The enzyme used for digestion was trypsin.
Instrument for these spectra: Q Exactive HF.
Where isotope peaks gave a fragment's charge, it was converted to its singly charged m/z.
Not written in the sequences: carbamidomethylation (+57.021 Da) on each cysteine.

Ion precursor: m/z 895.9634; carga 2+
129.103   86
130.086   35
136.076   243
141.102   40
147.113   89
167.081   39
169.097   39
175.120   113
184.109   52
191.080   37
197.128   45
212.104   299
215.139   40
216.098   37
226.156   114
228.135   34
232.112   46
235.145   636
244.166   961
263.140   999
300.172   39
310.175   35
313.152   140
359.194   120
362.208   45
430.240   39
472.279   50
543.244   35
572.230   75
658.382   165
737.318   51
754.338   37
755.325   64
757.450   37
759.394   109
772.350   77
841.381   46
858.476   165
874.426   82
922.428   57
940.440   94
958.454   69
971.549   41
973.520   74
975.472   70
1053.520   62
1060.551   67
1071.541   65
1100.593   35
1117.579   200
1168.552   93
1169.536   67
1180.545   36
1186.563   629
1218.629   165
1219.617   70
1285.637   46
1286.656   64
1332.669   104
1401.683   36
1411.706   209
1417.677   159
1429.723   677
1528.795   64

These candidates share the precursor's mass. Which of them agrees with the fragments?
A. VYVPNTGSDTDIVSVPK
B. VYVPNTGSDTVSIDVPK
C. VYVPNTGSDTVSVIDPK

C, which is VYVPNTGSDTVSVIDPK.

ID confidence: very high, 99%
Fragment assignments: 129.10 y1-H2O, 130.09 y1-NH3, 136.08 Y immonium, 147.11 y1, 184.11 int PN-CO, 197.13 int VP, 212.10 int PN, 216.10 int NT, 226.16 y2-H2O, 235.15 a2, 244.17 y2, 263.14 b2, 313.15 int PNT, 359.19 y3, 362.21 b3, 472.28 y4, 572.23 int PNTGSD, 658.38 y6, 757.45 y7, 973.52 y9, 1060.55 y10, 1117.58 y11, 1218.63 y12, 1332.67 y13, 1411.71 y14-H2O, 1429.72 y14, 1528.80 y15